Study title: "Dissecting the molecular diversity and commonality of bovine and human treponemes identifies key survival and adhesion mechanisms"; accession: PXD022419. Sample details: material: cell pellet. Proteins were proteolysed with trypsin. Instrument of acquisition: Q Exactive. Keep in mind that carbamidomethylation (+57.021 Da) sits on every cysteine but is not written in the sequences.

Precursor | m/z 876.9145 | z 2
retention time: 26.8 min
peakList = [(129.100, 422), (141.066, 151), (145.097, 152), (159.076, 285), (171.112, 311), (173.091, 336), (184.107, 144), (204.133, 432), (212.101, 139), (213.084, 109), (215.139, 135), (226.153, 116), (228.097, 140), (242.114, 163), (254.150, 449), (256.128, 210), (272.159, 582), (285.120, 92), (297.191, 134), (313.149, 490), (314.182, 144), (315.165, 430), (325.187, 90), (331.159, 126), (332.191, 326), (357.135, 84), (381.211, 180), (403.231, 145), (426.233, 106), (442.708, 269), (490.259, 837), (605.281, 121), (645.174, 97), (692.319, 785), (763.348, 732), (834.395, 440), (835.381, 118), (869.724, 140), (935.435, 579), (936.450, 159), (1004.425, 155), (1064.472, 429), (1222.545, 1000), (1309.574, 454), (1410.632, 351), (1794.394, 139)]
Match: IGTATSGTETAASDSAQGK - 99%
Modifications: none | Molecular formula: C69H117N21O32 | Monoisotopic mass: 1751.8174 Da | Error: -1.7 ppm | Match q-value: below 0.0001 | Order not fixed by the main ion series: I1-G2, G7-T8, G18-K19
Ions assigned:
y2 204.133
y3 332.191
y4 403.231
y5 490.259
y6 605.281
y7 692.319
y8 763.348
y9 834.395
y10 935.435
y11 1064.472
y13 1222.545
y14 1309.574
y15 1410.632
b2 171.112
b3 272.159
y1-H2O 129.100
y3-H2O 314.182
y3-NH3 315.165
b3-H2O 254.150
b4-H2O 325.187
b5-H2O 426.233
int GT-H2O 141.066
int TA-CO 145.097
int GT 159.076
int TA 173.091
int GTAT 331.159